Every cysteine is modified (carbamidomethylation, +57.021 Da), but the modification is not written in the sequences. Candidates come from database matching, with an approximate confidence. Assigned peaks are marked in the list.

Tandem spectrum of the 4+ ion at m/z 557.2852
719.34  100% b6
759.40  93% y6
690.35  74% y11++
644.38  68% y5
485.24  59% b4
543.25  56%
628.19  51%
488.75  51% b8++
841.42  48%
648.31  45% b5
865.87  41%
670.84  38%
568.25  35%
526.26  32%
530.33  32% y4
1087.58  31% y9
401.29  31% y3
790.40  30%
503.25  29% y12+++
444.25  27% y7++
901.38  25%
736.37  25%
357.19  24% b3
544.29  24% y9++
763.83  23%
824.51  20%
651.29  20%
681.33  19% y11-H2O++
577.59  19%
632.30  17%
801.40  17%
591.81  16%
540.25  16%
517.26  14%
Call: RAEQYAKEYAEKDNELIR (confidence 99%)
Molecular formula: C96H152N28O33
Monoisotopic mass: 2225.1077 Da
Share of listed intensity explained: 56%
Backbone bonds with an ion: 12 of 17
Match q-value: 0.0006

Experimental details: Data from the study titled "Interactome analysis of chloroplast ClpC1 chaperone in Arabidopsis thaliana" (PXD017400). Sample species: Arabidopsis thaliana. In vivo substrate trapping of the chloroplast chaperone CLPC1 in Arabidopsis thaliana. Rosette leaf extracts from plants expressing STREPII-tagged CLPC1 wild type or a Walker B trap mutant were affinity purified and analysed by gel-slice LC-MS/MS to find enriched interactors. Sample details: material: rosette leaf, StrepTactin affinity eluate. The digest was prepared with trypsin. The instrument used was Q Exactive.